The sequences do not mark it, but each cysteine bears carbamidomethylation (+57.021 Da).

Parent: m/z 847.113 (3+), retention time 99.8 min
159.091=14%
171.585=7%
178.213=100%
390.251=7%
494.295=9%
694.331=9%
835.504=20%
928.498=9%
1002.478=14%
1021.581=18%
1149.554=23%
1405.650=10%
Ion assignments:
* 494.295 = y4
* 1002.478 = y8
* 1149.554 = y9
* 1405.650 = y11
* 835.504 = b7
* 1021.581 = b8
* 694.331 = y11-18^2
* 159.091 = immonium W
What it could be:
#1 APK[+114.0429]PTLLWLQQFDTEYSFLK: very likely, 90%
PTMs: a diglycine remnant of ubiquitin on K3; Chemical formula: C121H179N27O33; Explained intensity: 49%; Cleavages seen: 6 of 19; Protein: E3 ubiquitin-protein ligase RNF213 (RNF213, Q63HN8); Position in protein: 3341-3360; Organism: Homo sapiens; Neutral mass: 2538.317 Da

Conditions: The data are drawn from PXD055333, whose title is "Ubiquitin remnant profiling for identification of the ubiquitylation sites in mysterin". In terms of species, the sample is from Homo sapiens. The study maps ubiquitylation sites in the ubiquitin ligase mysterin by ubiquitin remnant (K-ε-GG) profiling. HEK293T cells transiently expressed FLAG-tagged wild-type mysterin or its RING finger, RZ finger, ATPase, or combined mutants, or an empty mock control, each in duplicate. Experimental condition: strain: HEK293T; material: cells; genotype: mysterin RING finger and RZ finger mutant (H4014N/H4509A) overexpression; extract: K-ε-GG ubiquitin remnant peptide enrichment. The protease used was trypsin. Acquisition details: instrument Orbitrap Fusion Lumos, fragmentation HCD.